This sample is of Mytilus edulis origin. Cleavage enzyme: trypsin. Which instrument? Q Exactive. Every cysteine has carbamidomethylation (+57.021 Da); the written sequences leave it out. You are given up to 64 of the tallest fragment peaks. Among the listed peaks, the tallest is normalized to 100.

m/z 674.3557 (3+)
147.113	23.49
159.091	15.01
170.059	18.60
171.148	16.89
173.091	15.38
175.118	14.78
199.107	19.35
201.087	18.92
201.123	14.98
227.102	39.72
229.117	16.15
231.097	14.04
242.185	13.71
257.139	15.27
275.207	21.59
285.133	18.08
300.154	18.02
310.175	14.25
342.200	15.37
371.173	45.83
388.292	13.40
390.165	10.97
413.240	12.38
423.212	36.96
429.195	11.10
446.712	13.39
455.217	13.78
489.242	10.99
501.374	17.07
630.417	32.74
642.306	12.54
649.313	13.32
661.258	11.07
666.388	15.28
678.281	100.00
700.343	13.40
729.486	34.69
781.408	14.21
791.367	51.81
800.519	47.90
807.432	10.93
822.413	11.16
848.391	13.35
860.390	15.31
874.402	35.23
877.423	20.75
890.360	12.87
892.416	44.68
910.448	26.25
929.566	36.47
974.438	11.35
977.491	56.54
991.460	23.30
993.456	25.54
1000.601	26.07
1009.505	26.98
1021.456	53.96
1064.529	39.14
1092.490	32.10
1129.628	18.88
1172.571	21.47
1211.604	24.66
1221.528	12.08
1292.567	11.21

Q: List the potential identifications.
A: NYREDITEAEAVELLKK
Chance of being right: 0.99

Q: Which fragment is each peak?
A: y1 (147.113); int. EA-CO (173.091); int. EA (201.087); int. DI-CO (201.123); int. DI (229.117); int. TE (231.097); int. LK (242.185); y2 (275.207); int. EAV (300.154); int. VEL (342.200); y3 (388.292); int. AVEL (413.240); int. EAVE (429.195); b7++ (446.712); y4 (501.374); y5 (630.417); b5-NH3 (661.258); b5 (678.281); y6 (729.486); b6 (791.367); y7 (800.519); b7-H2O (874.402); b7 (892.416); y8 (929.566); a8 (993.456); y9 (1000.601); b8 (1021.456); b9 (1092.490); b10 (1221.528); b11 (1292.567)

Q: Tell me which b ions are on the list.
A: b5, b6, b7, b8, b9, b10 and b11.

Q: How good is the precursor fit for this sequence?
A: The deviation from the calculated m/z of 674.3565 is -1.2 ppm.